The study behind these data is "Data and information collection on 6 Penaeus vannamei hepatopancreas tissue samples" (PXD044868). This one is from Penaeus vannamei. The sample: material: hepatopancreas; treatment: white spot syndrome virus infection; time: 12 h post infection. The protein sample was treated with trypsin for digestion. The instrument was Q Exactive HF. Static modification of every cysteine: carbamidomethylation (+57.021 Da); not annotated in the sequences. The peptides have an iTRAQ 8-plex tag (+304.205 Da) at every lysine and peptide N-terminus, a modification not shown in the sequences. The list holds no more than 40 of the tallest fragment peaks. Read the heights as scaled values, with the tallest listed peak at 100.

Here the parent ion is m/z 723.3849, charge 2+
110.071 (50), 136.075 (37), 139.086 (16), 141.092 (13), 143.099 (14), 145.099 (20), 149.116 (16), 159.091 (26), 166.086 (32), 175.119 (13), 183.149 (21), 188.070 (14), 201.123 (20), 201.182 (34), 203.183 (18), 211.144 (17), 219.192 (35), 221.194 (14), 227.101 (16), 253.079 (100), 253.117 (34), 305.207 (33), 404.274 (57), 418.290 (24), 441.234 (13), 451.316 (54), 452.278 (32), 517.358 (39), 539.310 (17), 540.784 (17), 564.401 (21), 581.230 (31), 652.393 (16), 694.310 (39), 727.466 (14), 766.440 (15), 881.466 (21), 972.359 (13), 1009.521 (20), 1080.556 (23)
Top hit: FSLNDQALSF
Confidence: confident, 99%
Molecular formula: C59[13C]7H100N15[15N]O20
Explained intensity: 20%
Cleavages seen: 9 of 9
From protein: NADH dehydrogenase (C7M84_021352, A0A423U8Q2)
Taxon: Penaeus vannamei
Precursor neutral mass: 1444.755 Da
Order not fixed by the main ion series: none
Marked peaks: 253.117 (y2), 452.278 (b1), 166.086 (y1), 1080.556 (b7), 881.466 (b5), 1009.521 (b6), 539.310 (b2), 652.393 (b3), 766.440 (b4)